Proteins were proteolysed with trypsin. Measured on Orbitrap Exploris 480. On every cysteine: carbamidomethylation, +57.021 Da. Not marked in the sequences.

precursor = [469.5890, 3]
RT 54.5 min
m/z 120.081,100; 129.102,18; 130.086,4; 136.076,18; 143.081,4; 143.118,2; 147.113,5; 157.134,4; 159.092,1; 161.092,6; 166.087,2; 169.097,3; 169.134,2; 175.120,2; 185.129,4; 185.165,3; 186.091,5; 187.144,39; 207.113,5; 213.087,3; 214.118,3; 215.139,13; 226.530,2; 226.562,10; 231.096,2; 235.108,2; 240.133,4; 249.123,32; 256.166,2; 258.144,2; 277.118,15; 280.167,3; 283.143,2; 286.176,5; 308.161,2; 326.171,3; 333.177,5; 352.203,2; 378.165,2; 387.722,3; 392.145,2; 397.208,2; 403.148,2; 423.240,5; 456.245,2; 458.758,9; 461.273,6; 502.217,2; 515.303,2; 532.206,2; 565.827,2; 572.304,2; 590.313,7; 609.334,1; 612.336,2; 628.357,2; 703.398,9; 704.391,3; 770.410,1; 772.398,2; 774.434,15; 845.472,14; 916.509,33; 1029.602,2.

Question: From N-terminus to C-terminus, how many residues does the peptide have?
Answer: Length: 13 residues.

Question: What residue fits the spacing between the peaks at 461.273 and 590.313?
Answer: The spacing comes out at 129.040. That corresponds to glutamate (E), residue mass 129.043.

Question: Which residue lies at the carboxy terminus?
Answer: K, lysine.

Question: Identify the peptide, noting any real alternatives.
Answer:
  FETIAAALEKGEK	confident

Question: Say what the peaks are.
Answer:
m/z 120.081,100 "Imm-F"; 129.102,18 "y1-H2O"; 130.086,4 "y1-NH3"; 136.076,18 "?"; 143.081,4 "internal AA"; 143.118,2 "?"; 147.113,5 "y1"; 157.134,4 "internal IA-CO"; 159.092,1 "?"; 161.092,6 "?"; 166.087,2 "?"; 169.097,3 "?"; 169.134,2 "?"; 175.120,2 "?"; 185.129,4 "internal IA"; 185.165,3 "?"; 186.091,5 "?"; 187.144,39 "internal TI-CO"; 207.113,5 "?"; 213.087,3 "internal ET-H2O"; 214.118,3 "internal AAA"; 215.139,13 "internal TI"; 226.530,2 "?"; 226.562,10 "?"; 231.096,2 "internal ET"; 235.108,2 "?"; 240.133,4 "?"; 249.123,32 "a2"; 256.166,2 "internal IAA"; 258.144,2 "y2-H2O"; 277.118,15 "b2"; 280.167,3 "?"; 283.143,2 "?"; 286.176,5 "internal TIA"; 308.161,2 "?"; 326.171,3 "?"; 333.177,5 "y3"; 352.203,2 "y6(2+)"; 378.165,2 "b3"; 387.722,3 "y7(2+)"; 392.145,2 "?"; 397.208,2 "?"; 403.148,2 "?"; 423.240,5 "y8(2+)"; 456.245,2 "?"; 458.758,9 "y9(2+)"; 461.273,6 "y4"; 502.217,2 "?"; 515.303,2 "y10(2+)"; 532.206,2 "?"; 565.827,2 "y11(2+)"; 572.304,2 "y5-H2O"; 590.313,7 "y5"; 609.334,1 "?"; 612.336,2 "?"; 628.357,2 "?"; 703.398,9 "y6"; 704.391,3 "?"; 770.410,1 "?"; 772.398,2 "?"; 774.434,15 "y7"; 845.472,14 "y8"; 916.509,33 "y9"; 1029.602,2 "y10".

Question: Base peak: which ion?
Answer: The signal at m/z 120.081 corresponds to Imm-F, namely the immonium ion of phenylalanine.

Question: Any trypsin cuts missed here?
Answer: Yes, 1: after K10.